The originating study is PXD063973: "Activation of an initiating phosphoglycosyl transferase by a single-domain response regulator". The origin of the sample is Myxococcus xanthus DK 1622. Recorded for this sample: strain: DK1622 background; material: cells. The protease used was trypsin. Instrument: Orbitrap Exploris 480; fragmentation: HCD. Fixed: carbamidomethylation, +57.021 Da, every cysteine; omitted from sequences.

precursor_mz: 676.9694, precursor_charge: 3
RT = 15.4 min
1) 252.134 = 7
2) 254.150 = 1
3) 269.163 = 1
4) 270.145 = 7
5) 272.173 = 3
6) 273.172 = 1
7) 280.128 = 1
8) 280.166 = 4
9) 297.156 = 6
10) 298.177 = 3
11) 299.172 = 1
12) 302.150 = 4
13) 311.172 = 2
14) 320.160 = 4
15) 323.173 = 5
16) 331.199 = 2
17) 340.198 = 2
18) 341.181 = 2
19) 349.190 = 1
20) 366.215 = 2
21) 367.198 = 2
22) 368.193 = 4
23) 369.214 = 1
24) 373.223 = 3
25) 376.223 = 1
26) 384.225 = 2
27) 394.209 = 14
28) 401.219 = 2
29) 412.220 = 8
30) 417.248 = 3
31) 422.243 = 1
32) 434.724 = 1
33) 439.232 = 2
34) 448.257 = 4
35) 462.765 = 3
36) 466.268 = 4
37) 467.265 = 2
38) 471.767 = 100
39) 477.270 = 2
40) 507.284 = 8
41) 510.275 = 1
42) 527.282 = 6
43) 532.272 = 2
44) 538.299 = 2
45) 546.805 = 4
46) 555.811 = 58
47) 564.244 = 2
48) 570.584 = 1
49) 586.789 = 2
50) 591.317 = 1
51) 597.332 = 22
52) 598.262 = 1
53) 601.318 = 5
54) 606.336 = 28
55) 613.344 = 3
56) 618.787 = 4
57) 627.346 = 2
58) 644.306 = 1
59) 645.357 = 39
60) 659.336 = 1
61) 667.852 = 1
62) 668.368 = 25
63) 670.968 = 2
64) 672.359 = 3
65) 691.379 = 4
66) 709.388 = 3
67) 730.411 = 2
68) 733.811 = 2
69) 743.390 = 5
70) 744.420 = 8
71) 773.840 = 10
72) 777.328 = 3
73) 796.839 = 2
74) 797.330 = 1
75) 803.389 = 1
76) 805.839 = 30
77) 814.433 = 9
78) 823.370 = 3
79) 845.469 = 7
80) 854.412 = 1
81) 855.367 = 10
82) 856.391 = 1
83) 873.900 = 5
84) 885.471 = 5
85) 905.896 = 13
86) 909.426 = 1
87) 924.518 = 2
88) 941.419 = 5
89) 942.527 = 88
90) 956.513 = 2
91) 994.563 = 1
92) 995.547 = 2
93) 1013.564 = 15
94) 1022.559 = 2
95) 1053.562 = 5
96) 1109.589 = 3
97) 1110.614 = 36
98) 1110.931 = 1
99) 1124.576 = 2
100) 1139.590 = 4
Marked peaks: y3 +LER (417.248), y4 +D (532.272), y10^2 (618.787), y12^2 +DD (733.811), y13^2 +S (777.328), y14^2 +G (805.839), y15^2 +V (855.367), y15^3 (570.584), y16^2 +T (905.896), y17^2 +A (941.419), b3 +FAT (320.160), y10-CH4SO^2 (586.789), y14-CH4SO^2 (773.840), y14-H2O^2 (796.839), y14-NH3^2 (797.330), y15-CH4SO^2 (823.370), y16-CH4SO^2 (873.900), b3-H2O (302.150), b4-H2O (401.219), parent-H2O^3 (670.968)
Possible identities: {"FATVGSDDQGM(ox)RTDDLER": 0.90}
Modified residues: oxidation on M11 | Monoisotopic mass: 2027.8854 Da | Error: +0.5 ppm | Matched intensity: 15% | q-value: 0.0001 | Protein's organism: Myxococcus xanthus | Order not fixed by the main ion series: Q9-D14, L16-R18
Probable co-eluting peptide: AATPAPTVPATAASK (2+, m/z 677.37): b4 (341.181), b5 (412.220), y5 (477.270), y7 (645.357), b8 (709.388), y8 (744.420), y9 (845.469), y10 (942.527), y11 (1013.564), y12 (1110.614)